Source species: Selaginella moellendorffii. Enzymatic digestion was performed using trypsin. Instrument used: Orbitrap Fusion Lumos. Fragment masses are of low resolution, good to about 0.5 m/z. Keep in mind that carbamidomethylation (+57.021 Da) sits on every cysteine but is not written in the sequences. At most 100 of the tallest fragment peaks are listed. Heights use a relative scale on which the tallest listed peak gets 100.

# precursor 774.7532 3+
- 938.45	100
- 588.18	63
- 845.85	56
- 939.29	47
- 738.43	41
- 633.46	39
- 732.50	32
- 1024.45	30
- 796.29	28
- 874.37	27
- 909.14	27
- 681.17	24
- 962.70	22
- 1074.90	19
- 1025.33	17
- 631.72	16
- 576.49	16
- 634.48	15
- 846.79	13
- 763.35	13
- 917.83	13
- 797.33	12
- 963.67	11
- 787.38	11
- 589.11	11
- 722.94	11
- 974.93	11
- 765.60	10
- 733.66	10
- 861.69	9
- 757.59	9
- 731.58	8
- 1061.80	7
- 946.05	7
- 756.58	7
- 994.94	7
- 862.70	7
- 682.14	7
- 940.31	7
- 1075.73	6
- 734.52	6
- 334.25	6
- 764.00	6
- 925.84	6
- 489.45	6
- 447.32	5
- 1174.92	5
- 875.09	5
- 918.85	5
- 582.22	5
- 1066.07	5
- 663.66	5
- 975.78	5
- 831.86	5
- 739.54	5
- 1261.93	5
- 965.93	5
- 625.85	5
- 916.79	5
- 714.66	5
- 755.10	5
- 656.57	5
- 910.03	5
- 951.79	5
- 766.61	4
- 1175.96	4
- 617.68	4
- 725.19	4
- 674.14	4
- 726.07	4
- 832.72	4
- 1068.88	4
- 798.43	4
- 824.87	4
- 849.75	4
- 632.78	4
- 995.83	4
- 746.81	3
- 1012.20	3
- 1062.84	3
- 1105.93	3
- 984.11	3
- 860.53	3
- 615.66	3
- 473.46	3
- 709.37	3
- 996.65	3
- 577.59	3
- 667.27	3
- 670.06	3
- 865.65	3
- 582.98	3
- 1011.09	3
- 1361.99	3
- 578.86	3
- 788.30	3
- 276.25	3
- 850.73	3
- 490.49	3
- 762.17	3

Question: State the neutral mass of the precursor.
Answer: The m/z less the proton mass (1.00728), all multiplied by 3, is 2321.238 Da.

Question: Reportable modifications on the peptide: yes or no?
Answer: Negative.

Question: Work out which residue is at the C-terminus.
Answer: That is arginine (R).

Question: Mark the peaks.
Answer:
276.25,y2
473.46,b4
489.45,y4
576.49,y5
577.59,y5 13C
631.72,b12^2
633.46,y6
634.48,y6 13C
681.17,b13^2
731.58,b14^2
732.50,y7
733.66,y7 13C
787.38,b15-18^2
796.29,b15^2
845.85,b16^2
861.69,y8
874.37,b17^2
917.83,b18^2
925.84,y18^2
962.70,y9
963.67,y9 13C
974.93,b19^2
1024.45,b20^2
1061.80,y10
1062.84,y10 13C
1074.90,b21^2
1261.93,b12

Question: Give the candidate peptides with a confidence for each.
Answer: YPIVPGHEIVGVVTEVGSNVTR (0.99)

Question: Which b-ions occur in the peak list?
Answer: b4, b12, b13, b14, b15, b16, b17, b18, b19, b20 and b21.

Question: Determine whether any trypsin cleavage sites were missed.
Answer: The peptide contains none.